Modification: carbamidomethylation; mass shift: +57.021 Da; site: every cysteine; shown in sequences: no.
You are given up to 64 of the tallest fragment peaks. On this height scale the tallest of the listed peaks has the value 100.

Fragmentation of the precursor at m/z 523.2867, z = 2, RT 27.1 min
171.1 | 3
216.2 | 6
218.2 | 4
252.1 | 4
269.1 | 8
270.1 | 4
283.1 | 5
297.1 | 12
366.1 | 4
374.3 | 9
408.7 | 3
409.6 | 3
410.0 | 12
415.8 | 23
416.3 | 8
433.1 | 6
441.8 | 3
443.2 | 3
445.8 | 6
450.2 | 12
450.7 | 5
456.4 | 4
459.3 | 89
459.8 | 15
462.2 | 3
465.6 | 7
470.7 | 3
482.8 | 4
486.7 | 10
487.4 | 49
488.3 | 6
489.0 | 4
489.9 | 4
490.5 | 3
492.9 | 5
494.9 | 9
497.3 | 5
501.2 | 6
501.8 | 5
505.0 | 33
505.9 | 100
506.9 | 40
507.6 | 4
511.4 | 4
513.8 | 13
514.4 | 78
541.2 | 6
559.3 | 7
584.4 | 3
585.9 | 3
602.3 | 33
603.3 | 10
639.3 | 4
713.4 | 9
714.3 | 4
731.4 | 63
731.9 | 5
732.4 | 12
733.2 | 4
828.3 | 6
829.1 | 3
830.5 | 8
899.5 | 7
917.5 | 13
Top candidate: GASVEDLRAK (confident)
Mods: none; Monoisotopic mass: 1044.5564 Da; Error: +2.4 ppm; Intensity explained: 54%; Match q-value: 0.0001
Marked peaks:
* 218.2 = y2
* 374.3 = y3
* 487.4 = y4
* 602.3 = y5
* 731.4 = y6
* 830.5 = y7
* 415.8 = y7++
* 917.5 = y8
* 459.3 = y8++
* 494.9 = y9++
* 216.2 = b3
* 559.3 = b6
* 584.4 = y5-H2O
* 713.4 = y6-H2O
* 297.1 = b4-H2O
* 541.2 = b6-H2O
* 450.2 = b9++ or y8-H2O++
* 514.4 = p-H2O++
* 488.3 = y4 iso1
* 603.3 = y5 iso1
* 714.3 = y6-H2O iso1

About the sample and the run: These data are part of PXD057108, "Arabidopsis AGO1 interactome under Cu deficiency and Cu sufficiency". Sample source (organism): Arabidopsis thaliana. Seedlings grown 12 days on Cu-sufficient or Cu-deficient plates; TST-AGO1 complexes purified on Strep-Tactin XT; short SDS-PAGE, in-gel trypsin digestion, C18 desalting; nanoLC C18 60 min gradient, Orbitrap Fusion positive DDA Top50 with CID ion-trap MS/MS. Sample conditions: strain: Col-0; material: seedlings; time: 12 days growth; extract: Strep-Tactin affinity purification of TST-AGO1 complexes. Digestion: trypsin. Mass spectrometer Orbitrap Fusion, fragmentation CID. Fragment masses are of low resolution, good to about 0.5 m/z.